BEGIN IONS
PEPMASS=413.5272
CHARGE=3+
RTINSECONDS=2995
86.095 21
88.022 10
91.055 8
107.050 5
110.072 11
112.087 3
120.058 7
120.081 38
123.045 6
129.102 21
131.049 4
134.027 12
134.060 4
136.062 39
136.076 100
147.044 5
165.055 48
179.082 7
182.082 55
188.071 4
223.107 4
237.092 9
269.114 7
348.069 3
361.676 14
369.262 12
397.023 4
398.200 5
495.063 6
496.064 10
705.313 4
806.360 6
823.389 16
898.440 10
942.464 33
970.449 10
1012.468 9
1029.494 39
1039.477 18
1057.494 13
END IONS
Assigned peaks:
182.082 y1 +Y
269.114 y2 +S
361.676 b5(2+)
823.389 b6 +T
970.449 b7 +F
1057.494 b8 +S
705.313 b5-NH3
806.360 b6-NH3
1039.477 b8-H2O
942.464 a7
1029.494 a8
112.087 imm. R-NH3
120.081 imm. F
136.076 imm. Y
Plausible peptides:
1. RMYRDTFSY: 99%
Precursor error: +3.9 ppm
Share of listed intensity explained: 56%
Bond coverage: 4 of 8
Order not fixed by the main ion series: R1-D5

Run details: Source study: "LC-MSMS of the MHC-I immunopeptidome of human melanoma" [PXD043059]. Source organism: Homo sapiens. Recorded for this sample: extract: MHC class I immunoprecipitated peptides. Prep note: protease digestion skipped. Mass spectrometer used: orbitrap.